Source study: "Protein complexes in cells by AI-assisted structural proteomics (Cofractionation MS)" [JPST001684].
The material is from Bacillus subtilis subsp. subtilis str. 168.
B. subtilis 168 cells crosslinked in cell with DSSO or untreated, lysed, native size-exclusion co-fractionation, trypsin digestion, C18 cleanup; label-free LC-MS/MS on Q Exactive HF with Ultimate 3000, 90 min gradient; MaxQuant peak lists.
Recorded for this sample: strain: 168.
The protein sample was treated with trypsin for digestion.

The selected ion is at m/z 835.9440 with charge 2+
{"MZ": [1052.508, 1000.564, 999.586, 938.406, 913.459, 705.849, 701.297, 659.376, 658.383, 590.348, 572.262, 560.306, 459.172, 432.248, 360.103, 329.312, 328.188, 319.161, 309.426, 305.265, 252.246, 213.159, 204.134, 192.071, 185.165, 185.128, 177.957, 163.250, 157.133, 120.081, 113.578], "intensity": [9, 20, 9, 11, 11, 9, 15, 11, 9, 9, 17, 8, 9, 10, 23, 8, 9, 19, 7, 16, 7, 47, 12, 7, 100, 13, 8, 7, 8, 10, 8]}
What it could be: {"LVDDEVEIVVQLN(deam)GK": "98%"}
PTMs: deamidation on N13
Molecular formula: C73H123N17O27
Calculated mass: 1669.8774 Da
Precursor error: -2.4 ppm
Share of listed intensity explained: 63%
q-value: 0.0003
Protein match: Leucine--tRNA ligase (leuS, P36430)
Taxon: Bacillus subtilis
Measured neutral mass: 1669.873 Da
Peak identities: y2+ 204.134 | y3+ 319.161 | y4+ 432.248 | y5+ 560.306 | y6+ 659.376 | y9+ 1000.564 | b2+ 213.159 | b3+ 328.188 | b5+ 572.262 | b8+ 913.459 | a2+ 185.165 | int. DDE 360.103 | int. VDDE 459.172